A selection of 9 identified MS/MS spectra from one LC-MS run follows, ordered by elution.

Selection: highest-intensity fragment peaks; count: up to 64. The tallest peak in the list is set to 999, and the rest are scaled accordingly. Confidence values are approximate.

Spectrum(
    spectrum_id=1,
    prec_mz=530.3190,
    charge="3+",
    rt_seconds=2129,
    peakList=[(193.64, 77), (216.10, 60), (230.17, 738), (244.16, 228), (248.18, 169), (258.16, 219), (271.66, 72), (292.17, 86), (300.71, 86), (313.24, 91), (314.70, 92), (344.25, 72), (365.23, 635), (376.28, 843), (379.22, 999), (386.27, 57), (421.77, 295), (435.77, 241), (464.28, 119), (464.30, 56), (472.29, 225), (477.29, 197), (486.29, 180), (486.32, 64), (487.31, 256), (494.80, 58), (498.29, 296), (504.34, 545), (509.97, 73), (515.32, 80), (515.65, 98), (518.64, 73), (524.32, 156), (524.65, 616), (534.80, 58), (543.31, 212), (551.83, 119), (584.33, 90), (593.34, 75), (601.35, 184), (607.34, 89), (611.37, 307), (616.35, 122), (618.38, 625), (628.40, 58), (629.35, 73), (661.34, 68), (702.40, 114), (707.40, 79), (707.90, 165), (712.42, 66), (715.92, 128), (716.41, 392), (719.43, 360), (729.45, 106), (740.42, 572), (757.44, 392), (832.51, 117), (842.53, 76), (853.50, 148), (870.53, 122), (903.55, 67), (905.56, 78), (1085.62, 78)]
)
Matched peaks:
193.64  b1²⁺
216.10  int TN
230.17  whole tag
258.16  b2²⁺
314.70  b3²⁺
376.28  y1
379.22  b4²⁺
386.27  b1
435.77  b5²⁺
477.29  b6-H2O²⁺
486.29  b6²⁺
486.32  y2-H2O
487.31  y2-NH3
498.29  b2-NH3
504.34  y2
515.32  b2
524.32  p-H2O³⁺
524.65  p-NH3³⁺
534.80  b7-NH3²⁺
543.31  b7²⁺
593.34  y8-H2O²⁺
601.35  y3-NH3
607.34  b8²⁺
611.37  b3-NH3
618.38  y3
628.40  b3
702.40  y4-NH3
719.43  y4
729.45  a4
740.42  b4-NH3
757.44  b4
832.51  y5
842.53  a5
853.50  b5-NH3
870.53  b5
1085.62  b7
Sequence: [TMT6plex]-RELELTNQK[TMT6plex] (0.99)
Calculated mass: 1587.9350 Da

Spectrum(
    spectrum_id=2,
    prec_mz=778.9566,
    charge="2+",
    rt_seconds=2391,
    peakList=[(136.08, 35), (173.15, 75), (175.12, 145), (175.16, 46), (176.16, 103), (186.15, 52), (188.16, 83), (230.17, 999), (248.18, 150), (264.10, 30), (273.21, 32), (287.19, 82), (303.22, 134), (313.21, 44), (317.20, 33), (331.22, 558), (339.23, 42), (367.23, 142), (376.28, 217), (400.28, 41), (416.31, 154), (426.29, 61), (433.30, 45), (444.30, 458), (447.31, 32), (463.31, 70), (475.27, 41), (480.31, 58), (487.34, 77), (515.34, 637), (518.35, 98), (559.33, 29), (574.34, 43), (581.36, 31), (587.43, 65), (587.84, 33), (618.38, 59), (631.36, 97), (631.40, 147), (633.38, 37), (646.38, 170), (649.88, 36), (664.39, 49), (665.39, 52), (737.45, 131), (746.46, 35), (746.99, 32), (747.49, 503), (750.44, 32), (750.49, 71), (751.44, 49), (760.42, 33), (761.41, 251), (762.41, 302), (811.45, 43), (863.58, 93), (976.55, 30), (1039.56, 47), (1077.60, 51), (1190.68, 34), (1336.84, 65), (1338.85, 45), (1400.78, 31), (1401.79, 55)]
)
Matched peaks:
230.17  whole tag
339.23  a1
367.23  b1
376.28  y1
447.31  y2
480.31  b2
518.35  y3
581.36  b3
633.38  y4
746.46  y5
811.45  b5
976.55  y7
1039.56  b7
1077.60  y8
1190.68  y9
Sequence: [TMT6plex]-HLTTEIDAAK[TMT6plex] (0.90)
Calculated mass: 1555.8976 Da
From protein: Leucine-rich PPR motif-containing protein, mitochondrial (bsf, Q9VJ86)

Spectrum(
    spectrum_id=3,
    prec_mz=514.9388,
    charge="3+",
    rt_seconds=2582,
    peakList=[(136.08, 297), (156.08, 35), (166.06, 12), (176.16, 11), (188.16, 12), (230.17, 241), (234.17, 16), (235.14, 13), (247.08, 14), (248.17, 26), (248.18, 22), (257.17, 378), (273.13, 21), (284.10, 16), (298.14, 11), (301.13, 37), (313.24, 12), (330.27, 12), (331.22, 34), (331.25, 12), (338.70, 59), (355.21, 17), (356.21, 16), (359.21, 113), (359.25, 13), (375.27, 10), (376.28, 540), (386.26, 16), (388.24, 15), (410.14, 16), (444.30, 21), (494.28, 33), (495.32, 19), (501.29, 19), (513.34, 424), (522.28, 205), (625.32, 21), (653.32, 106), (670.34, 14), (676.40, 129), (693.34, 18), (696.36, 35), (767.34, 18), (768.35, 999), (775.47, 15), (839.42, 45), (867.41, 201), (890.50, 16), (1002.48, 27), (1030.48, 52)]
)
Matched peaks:
136.08  immonium Y
230.17  whole tag
247.08  int MD
257.17  y2²⁺
273.13  int YH-CO
301.13  int YH
331.22  a1
338.70  y3²⁺
359.21  b1
359.25  y1-NH3
376.28  y1
388.24  y4²⁺
410.14  int YMD
494.28  a2
495.32  y2-H2O
513.34  y2
522.28  b2
625.32  a3
653.32  b3
676.40  y3
768.35  b4
775.47  y4
839.42  a5
867.41  b5
890.50  y5
1002.48  a6
1030.48  b6
Sequence: [TMT6plex]-EYMDVYHK[TMT6plex] (0.99)
Calculated mass: 1541.7954 Da
From protein: Larval serum protein 1 alpha chain (Lsp1alpha, P11995)

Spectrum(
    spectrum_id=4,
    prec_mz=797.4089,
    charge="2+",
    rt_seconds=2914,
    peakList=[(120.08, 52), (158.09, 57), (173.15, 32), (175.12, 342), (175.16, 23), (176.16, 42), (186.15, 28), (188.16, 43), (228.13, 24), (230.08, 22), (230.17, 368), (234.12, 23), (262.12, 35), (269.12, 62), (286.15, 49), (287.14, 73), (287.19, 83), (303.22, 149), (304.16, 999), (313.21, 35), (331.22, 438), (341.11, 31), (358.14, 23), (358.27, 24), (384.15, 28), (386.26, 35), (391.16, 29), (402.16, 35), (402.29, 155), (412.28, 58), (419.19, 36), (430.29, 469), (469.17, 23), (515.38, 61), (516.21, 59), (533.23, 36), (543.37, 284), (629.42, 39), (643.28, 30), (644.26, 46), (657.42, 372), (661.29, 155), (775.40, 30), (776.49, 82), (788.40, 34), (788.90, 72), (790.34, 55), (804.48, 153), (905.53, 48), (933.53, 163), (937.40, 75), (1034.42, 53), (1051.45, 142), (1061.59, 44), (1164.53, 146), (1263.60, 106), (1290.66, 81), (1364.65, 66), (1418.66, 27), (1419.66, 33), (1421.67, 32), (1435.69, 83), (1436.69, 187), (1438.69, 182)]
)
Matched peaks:
120.08  immonium F
158.09  y1-NH3
175.12  y1
228.13  int IN
230.08  int ND
230.17  whole tag
234.12  int NF-CO
262.12  int NF
286.15  y2-H2O
287.14  y2-NH3
303.22  a1
304.16  y2
331.22  b1
358.14  int QND
391.16  int NFE
402.16  y3-NH3
402.29  a2
412.28  b2-H2O
419.19  y3
430.29  b2
515.38  a3
516.21  y4-NH3
533.23  y4
543.37  b3
629.42  a4
643.28  y5-H2O
644.26  y5-NH3
657.42  b4
661.29  y5
776.49  a5
788.40  p-H2O²⁺
788.90  p-NH3²⁺
790.34  y6
804.48  b5
905.53  a6
933.53  b6
937.40  y7
1034.42  y8-NH3
1051.45  y8
1061.59  b7
1164.53  y9
1263.60  y10
1290.66  b9
Sequence: [TMT6plex]-TVINFEQNDER (0.99)
Calculated mass: 1592.7997 Da
From protein: GEO08095p1 (Dmel\CG14275, Q9VLP1)

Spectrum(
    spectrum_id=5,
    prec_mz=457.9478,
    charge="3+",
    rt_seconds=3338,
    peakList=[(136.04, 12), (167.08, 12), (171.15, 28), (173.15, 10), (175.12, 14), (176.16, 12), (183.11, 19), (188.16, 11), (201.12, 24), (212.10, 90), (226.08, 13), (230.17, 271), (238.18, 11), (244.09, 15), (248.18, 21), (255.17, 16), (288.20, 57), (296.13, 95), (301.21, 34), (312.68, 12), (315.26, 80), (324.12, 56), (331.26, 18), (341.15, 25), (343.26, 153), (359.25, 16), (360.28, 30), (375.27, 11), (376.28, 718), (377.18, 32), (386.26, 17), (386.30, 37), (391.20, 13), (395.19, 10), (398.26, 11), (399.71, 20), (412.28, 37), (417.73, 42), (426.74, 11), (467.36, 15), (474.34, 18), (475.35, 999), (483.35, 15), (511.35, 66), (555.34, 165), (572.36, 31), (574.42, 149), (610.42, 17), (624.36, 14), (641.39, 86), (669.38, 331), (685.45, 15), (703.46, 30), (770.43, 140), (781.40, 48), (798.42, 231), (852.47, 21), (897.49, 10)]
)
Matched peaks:
212.10  int PN
226.08  int NE-H2O
230.17  whole tag
238.18  y2²⁺
244.09  int NE
315.26  a1
341.15  int PNE
343.26  b1
359.25  y1-NH3
376.28  y1
475.35  y2
555.34  b3
574.42  y3
641.39  a4
669.38  b4
685.45  y4-H2O
703.46  y4
770.43  a5
781.40  b5-NH3
798.42  b5
897.49  b6
Sequence: [TMT6plex]-LDPNEVVK[TMT6plex] (0.99)
Calculated mass: 1370.8175 Da
From protein: Bent, isoform F (bt, D1YSG0)

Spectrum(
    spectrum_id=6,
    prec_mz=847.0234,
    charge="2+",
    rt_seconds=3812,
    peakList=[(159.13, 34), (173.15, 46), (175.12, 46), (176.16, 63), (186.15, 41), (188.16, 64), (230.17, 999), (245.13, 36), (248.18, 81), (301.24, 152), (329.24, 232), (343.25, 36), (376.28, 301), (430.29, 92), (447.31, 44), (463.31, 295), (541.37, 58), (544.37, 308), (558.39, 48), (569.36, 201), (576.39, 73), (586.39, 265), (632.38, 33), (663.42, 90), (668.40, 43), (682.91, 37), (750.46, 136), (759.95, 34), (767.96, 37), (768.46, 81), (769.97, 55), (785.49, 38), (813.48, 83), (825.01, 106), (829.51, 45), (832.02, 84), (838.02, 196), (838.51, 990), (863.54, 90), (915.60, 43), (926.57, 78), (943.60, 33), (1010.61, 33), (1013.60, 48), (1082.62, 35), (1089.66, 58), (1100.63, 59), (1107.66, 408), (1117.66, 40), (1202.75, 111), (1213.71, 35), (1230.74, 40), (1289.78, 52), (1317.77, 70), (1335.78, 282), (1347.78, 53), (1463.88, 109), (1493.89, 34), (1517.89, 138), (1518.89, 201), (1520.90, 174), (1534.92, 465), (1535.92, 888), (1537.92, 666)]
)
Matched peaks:
230.17  whole tag
245.13  int PF
301.24  a1
329.24  b1
376.28  y1
430.29  b2
463.31  y2
558.39  a3
569.36  b3-NH3
576.39  y3
586.39  b3
632.38  y9²⁺
663.42  y4
682.91  y10²⁺
750.46  y5
813.48  b5-NH3
838.02  p-H2O²⁺
838.51  p-NH3²⁺
863.54  y6
915.60  a6
926.57  b6-NH3
943.60  b6
1010.61  y7
1013.60  b7-NH3
1089.66  y8-H2O
1100.63  b8-NH3
1107.66  y8
1117.66  b8
1202.75  a9
1213.71  b9-NH3
1230.74  b9
1289.78  a10
1317.77  b10
1347.78  y10-NH3
Sequence: [TMT6plex]-VTRPFLSSISK[TMT6plex] (0.99)
Calculated mass: 1692.0340 Da
From protein: 26S proteasome non-ATPase regulatory subunit 11 (Rpn6, Q7KLV9)

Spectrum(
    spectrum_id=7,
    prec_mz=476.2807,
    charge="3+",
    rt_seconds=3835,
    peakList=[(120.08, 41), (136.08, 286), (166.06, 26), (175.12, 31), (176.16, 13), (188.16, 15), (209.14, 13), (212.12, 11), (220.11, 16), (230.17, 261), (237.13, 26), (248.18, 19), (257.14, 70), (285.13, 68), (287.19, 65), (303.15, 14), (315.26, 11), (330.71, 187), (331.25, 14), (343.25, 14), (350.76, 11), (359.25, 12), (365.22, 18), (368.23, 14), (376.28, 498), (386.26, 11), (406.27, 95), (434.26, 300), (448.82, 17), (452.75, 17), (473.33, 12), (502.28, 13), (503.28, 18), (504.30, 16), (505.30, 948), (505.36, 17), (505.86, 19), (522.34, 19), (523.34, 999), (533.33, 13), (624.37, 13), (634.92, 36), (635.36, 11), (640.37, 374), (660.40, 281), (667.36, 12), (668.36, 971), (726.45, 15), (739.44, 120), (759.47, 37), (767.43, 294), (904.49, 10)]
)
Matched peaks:
120.08  immonium F
136.08  immonium Y
209.14  int VH-CO
230.17  whole tag
237.13  int VH
257.14  int HF-CO
285.13  int HF
287.19  b1
330.71  y3²⁺
359.25  y1-NH3
376.28  y1
406.27  a2
434.26  b2
452.75  b6²⁺
505.30  b3
523.34  y2
640.37  a4
660.40  y3
668.36  b4
739.44  a5
759.47  y4
767.43  b5
904.49  b6
Sequence: [TMT6plex]-GFAYVHFK[TMT6plex] (0.99)
Calculated mass: 1425.8175 Da

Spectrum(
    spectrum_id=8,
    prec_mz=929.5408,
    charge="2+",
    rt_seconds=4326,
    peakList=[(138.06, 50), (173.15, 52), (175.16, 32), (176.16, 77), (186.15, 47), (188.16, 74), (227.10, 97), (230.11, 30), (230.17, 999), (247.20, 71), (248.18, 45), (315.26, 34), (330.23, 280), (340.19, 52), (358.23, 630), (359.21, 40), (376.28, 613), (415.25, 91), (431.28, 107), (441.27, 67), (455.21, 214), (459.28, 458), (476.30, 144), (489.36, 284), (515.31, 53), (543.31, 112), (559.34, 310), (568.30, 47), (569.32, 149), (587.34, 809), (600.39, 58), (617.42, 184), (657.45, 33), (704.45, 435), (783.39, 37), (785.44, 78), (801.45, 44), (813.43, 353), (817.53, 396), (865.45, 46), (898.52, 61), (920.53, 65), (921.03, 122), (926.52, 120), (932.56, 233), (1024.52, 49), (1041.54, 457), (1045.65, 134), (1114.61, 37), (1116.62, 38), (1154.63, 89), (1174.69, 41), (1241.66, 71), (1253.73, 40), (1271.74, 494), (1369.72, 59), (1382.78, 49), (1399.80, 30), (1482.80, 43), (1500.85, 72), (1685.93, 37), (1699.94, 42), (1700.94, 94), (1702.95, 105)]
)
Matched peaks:
227.10  int PE
230.11  int TQ
230.17  whole tag
330.23  a1
340.19  int PEI
358.23  b1
376.28  y1
431.28  a2
441.27  b2-H2O
455.21  int PEID
459.28  b2
489.36  y2
559.34  a3
568.30  int PEIDI
569.32  b3-H2O
587.34  b3
600.39  y3-NH3
617.42  y3
704.45  y4
785.44  a5
813.43  b5
817.53  y5
898.52  a6
920.53  p-H2O²⁺
921.03  p-NH3²⁺
926.52  b6
932.56  y6
1024.52  b7-NH3
1041.54  b7
1045.65  y7
1154.63  b8
1174.69  y8
1241.66  b9
1253.73  y9-H2O
1271.74  y9
1369.72  b10
1382.78  y10-NH3
1399.80  y10
1482.80  b11
1500.85  y11
Sequence: [TMT6plex]-QTQPEIDISQLK[TMT6plex] (0.99)
Calculated mass: 1857.0613 Da
From protein: Laminin subunit gamma-1 (LanB2, P15215)

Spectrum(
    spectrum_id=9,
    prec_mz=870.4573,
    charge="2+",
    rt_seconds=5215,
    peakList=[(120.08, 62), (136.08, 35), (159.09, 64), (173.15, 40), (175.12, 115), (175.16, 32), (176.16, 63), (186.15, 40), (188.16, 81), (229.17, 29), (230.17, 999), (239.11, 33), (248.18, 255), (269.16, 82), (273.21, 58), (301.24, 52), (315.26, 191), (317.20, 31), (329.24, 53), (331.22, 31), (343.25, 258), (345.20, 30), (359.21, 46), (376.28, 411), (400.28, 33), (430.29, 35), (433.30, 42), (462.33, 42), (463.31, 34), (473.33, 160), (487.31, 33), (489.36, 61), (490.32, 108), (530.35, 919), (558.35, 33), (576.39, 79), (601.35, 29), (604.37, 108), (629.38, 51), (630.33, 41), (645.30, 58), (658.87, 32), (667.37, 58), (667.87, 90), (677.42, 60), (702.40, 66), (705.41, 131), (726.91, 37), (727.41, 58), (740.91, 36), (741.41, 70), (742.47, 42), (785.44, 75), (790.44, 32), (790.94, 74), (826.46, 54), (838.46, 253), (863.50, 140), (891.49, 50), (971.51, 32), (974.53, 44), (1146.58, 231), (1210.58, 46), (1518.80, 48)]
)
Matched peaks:
120.08  immonium F
159.09  immonium W
230.17  whole tag
315.26  a1
343.25  b1
376.28  y1
433.30  y2
462.33  a2
490.32  b2
530.35  y3
604.37  b3
677.42  a4
702.40  y5
705.41  b4
785.44  y6-CH4SO
838.46  p-CH4SO²⁺
863.50  a5
891.49  b5
971.51  y7-CH4SO
974.53  b6-CH4SO
1146.58  b8-CH4SO
1210.58  b8
Sequence: [TMT6plex]-IFNTWM[Oxidation]GDPGK[TMT6plex] (0.90)
Calculated mass: 1738.9118 Da

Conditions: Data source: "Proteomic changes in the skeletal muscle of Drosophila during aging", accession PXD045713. Species: Drosophila melanogaster. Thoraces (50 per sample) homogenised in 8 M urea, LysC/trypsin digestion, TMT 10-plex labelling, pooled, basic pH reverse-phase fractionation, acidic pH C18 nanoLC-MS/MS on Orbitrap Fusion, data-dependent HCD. Experimental condition: run type: fraction series; strain: w1118; material: thorax (skeletal muscle), male; mixed conditions: age 1 week and 8 weeks; fraction: 15. Cleavage enzyme: trypsin. Which instrument and fragmentation? Orbitrap Fusion and HCD.